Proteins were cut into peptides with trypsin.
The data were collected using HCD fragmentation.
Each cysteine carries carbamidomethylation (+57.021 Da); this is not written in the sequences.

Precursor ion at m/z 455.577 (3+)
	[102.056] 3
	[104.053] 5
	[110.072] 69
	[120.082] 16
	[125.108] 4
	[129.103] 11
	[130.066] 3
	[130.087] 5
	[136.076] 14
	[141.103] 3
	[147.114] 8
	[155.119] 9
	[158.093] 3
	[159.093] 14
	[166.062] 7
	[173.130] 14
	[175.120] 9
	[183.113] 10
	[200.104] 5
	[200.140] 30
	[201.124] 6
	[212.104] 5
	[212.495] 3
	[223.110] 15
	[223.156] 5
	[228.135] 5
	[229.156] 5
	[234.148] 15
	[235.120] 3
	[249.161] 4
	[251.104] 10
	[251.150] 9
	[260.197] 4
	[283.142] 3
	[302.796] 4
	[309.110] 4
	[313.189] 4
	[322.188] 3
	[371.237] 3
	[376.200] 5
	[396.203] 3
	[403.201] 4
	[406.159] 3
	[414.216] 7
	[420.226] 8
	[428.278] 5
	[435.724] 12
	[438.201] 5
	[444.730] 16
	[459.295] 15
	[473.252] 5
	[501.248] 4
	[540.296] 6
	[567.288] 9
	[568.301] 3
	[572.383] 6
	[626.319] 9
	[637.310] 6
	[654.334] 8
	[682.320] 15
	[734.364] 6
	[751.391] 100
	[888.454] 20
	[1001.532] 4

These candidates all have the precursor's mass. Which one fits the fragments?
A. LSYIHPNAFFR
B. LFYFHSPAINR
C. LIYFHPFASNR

Choice A, LSYIHPNAFFR.

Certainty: high
What each peak is: Imm-H (110.072) | Imm-F (120.082) | Imm-Y (136.076) | y1-NH3 (158.093) | a2 (173.130) | y1 (175.120) | b2-H2O (183.113) | b2 (201.124) | internal PN (212.104) | internal SY-CO (223.110) | internal IH-CO (223.156) | internal HP (235.120) | internal SY (251.104) | internal IH (251.150) | internal PNA (283.142) | y2 (322.188) | y6(2+) (376.200) | internal YIH (414.216) | y7(2+) (444.730) | internal SYIH (501.248) | y4 (540.296) | y10(2+) (626.319) | y5-NH3 (637.310) | y5 (654.334) | y6-NH3 (734.364) | y6 (751.391) | y7 (888.454) | y8 (1001.532)